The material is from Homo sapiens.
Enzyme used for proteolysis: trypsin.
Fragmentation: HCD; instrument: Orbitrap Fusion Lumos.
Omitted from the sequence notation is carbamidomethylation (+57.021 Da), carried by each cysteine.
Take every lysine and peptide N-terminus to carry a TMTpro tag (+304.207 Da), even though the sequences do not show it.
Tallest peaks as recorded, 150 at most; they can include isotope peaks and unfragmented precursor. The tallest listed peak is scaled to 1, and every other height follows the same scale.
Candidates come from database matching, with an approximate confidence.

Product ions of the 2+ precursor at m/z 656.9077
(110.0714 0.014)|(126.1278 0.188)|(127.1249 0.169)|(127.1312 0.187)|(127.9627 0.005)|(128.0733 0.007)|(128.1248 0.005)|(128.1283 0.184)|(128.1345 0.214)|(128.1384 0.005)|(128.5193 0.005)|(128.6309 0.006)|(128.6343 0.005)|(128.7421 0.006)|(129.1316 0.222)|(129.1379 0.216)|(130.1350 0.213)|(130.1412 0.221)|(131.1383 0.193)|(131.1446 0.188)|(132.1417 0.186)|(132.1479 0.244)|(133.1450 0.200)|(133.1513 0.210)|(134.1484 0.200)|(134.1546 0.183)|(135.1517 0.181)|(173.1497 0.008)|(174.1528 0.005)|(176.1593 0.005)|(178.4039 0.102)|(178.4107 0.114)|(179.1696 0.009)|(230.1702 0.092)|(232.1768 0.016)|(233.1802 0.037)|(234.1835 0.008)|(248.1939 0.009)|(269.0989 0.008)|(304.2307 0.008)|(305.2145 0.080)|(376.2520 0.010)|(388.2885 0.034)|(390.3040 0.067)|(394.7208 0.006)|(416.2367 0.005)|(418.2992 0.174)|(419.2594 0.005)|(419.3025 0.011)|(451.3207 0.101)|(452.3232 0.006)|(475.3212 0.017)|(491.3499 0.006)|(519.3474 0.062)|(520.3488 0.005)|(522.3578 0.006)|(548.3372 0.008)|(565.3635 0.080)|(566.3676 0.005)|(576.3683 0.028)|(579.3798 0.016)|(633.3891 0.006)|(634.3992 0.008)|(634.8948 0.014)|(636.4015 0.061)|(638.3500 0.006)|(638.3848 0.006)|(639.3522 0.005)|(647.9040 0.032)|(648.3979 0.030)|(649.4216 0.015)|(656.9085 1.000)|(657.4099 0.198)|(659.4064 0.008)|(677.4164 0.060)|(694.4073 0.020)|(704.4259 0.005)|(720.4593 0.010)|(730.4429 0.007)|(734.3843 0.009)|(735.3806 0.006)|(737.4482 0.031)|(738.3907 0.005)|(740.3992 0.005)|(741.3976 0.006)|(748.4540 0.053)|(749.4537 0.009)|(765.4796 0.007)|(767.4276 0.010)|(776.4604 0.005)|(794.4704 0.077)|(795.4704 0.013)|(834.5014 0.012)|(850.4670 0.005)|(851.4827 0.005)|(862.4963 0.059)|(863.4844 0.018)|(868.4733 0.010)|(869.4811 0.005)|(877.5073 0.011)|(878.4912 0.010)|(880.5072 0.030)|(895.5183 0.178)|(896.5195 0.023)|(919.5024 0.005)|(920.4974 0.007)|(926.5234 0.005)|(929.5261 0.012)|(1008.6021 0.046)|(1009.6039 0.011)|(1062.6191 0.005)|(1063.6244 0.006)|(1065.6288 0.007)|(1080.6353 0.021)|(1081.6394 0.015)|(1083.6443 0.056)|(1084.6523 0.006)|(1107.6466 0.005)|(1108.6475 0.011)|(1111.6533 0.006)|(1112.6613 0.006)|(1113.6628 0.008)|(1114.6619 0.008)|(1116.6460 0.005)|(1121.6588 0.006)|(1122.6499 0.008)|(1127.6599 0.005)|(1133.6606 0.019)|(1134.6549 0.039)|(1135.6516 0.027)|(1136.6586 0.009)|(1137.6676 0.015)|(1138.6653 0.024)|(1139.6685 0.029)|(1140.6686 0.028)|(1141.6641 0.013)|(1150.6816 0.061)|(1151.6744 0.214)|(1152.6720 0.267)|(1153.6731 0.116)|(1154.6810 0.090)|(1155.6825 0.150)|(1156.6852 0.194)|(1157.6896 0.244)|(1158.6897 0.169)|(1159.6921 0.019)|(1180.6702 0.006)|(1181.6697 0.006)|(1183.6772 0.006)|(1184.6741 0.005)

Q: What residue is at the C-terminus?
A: K, that is, lysine.

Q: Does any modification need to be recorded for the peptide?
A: Nope.

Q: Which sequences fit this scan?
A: LTGTANK
Estimated probability: 0.99
Close rivals: none

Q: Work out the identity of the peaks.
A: [(126.1278, "reporter"), (127.1249, "reporter"), (127.1312, "reporter"), (128.1248, "reporter"), (128.1283, "reporter"), (128.1345, "reporter"), (128.1384, "reporter"), (129.1316, "reporter"), (129.1379, "reporter"), (130.1350, "reporter"), (130.1412, "reporter"), (131.1383, "reporter"), (131.1446, "reporter"), (132.1417, "reporter"), (132.1479, "reporter"), (133.1450, "reporter"), (133.1513, "reporter"), (134.1484, "reporter"), (134.1546, "reporter"), (135.1517, "reporter"), (305.2145, "whole tag"), (390.3040, "a1"), (418.2992, "b1"), (419.3025, "b1 13C"), (451.3207, "y1"), (452.3232, "y1 13C"), (491.3499, "a2"), (519.3474, "b2"), (520.3488, "b2 13C"), (548.3372, "y2-NH3"), (565.3635, "y2"), (566.3676, "y2 13C"), (576.3683, "b3"), (636.4015, "y3"), (647.9040, "precursor-H2O^2"), (649.4216, "a4"), (656.9085, "precursor^2"), (657.4099, "precursor^2 13C"), (659.4064, "b4-H2O"), (677.4164, "b4"), (720.4593, "a5"), (730.4429, "b5-H2O"), (737.4482, "y4"), (748.4540, "b5"), (749.4537, "b5 13C"), (776.4604, "y5-H2O"), (794.4704, "y5"), (795.4704, "y5 13C"), (834.5014, "a6"), (862.4963, "b6"), (877.5073, "y6-H2O"), (878.4912, "y6-NH3"), (895.5183, "y6"), (896.5195, "y6 13C")]